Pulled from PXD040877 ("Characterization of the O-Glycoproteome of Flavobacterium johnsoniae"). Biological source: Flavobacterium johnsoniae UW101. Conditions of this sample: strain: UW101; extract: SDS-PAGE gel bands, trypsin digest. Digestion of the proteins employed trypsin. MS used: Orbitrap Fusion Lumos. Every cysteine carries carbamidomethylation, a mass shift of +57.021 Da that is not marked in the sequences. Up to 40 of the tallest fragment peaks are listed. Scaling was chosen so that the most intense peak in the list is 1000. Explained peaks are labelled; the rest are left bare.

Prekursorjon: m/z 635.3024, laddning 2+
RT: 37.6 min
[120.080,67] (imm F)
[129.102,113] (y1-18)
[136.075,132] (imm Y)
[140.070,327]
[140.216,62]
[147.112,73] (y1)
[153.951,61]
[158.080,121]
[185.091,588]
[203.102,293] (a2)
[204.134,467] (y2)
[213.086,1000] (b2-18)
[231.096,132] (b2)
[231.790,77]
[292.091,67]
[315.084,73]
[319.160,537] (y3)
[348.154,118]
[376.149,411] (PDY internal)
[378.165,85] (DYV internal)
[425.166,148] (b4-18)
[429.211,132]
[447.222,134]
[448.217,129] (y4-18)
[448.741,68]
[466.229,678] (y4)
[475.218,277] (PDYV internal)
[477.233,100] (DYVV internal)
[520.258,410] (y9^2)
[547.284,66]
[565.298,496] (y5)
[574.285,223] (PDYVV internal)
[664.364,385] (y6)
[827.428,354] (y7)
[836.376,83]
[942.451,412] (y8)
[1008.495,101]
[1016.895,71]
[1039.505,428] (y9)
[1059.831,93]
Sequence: ETPDYVVFN(deam)GK, 0.99
Molecular formula: C58H84N12O20
Theoretical neutral mass: 1268.5925 Da
Precursor mass error: -1.8 ppm
Backbone bonds with an ion: 9 of 10
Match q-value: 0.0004
Measured neutral mass: 1268.590 Da